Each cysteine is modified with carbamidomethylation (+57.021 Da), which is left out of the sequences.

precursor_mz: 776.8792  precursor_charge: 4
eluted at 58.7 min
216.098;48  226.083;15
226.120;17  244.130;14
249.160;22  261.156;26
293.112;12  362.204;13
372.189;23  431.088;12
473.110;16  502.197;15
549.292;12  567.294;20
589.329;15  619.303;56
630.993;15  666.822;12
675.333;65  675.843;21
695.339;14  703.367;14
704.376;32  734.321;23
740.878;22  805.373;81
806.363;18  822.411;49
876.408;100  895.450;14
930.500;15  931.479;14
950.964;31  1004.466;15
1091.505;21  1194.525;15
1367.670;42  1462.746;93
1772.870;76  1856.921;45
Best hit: KWTQELQHTQSIYEQISQAADTEQNK - 0.90
Modified residues: none; Formula: C133H206N38O48; Mass error: +1.0 ppm; Matched intensity: 66%; Cleavages seen: 11 of 25; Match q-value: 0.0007; Neutral mass: 3103.488 Da
Matched peaks: 216.098 int(QS), 244.130 y2-NH3, 261.156 y2, 293.112 int(YE), 372.189 y3-NH3, 619.303 y5, 666.822 y12++, 675.333 b11-H2O++, 740.878 b12++, 805.373 y7, 822.411 b13++, 876.408 y8, 950.964 b15++, 1004.466 y9, 1091.505 y10, 1367.670 b11, 1462.746 b12-H2O, 1772.870 b14

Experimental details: Sample details: organism: Bacillus sp. Digestion was done with trypsin.